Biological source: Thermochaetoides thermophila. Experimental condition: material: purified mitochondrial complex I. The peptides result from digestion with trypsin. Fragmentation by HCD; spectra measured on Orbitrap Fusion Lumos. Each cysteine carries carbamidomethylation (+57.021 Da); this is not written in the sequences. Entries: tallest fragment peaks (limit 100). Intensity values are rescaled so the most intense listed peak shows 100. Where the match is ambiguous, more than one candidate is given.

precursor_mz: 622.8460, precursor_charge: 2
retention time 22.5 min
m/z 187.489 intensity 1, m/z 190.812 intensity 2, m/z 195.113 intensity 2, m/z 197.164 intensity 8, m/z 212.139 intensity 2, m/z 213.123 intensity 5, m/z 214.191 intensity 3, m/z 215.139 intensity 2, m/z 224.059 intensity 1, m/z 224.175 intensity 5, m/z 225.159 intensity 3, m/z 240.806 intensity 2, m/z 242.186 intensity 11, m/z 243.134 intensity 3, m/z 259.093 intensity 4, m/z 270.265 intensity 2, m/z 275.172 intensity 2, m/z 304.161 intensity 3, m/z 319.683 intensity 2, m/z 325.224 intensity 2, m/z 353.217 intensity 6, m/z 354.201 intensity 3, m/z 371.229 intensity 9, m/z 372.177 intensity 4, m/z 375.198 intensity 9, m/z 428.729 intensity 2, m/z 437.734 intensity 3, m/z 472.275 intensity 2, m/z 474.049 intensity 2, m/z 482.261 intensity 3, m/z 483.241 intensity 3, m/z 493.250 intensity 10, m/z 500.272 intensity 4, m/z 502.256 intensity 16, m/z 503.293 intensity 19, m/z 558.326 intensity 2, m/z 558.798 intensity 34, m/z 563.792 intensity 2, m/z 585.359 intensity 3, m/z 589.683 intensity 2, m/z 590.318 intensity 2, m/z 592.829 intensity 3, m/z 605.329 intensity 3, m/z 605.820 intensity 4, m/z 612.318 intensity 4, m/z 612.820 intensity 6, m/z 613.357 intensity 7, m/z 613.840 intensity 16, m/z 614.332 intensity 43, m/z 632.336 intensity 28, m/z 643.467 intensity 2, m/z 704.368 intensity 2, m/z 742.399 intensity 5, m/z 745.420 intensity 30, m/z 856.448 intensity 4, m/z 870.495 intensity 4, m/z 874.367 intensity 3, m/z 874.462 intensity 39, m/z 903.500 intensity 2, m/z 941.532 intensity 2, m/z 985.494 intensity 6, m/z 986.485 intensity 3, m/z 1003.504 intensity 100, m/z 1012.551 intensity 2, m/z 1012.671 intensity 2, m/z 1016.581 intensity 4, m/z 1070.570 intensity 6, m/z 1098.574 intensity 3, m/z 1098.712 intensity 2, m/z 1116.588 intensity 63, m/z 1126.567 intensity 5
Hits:
  KLEEIEKAER: 0.99
Calculated monoisotopic mass: 1243.6772 Da; Precursor mass error: +0.2 ppm; Bonds covered: 9 of 9; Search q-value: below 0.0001; Precursor neutral mass: 1243.677 Da; Residues whose order the peaks leave open: none
Peak identities: 304.16 -> y2, 375.20 -> y3, 503.29 -> y4, 632.34 -> y5, 745.42 -> y6, 874.46 -> y7, 437.73 -> y7^2+, 1003.50 -> y8, 502.26 -> y8^2+, 1116.59 -> y9, 558.80 -> y9^2+, 242.19 -> b2, 371.23 -> b3, 500.27 -> b4, 613.36 -> b5, 742.40 -> b6, 870.50 -> b7, 941.53 -> b8, 1070.57 -> b9, 856.45 -> y7-H2O, 428.73 -> y7-H2O^2+, 985.49 -> y8-H2O, 986.49 -> y8-NH3, 493.25 -> y8-H2O^2+, 1098.57 -> y9-H2O, 224.18 -> b2-H2O, 225.16 -> b2-NH3, 353.22 -> b3-H2O, 354.20 -> b3-NH3, 482.26 -> b4-H2O, 483.24 -> b4-NH3, 214.19 -> a2, 472.28 -> a4, 585.36 -> a5, 613.84 -> precursor-H2O^2+, 614.33 -> precursor-NH3^2+, 215.14 -> internal LE-CO, 243.13 -> internal LE, 259.09 -> internal EE, 372.18 -> internal LEE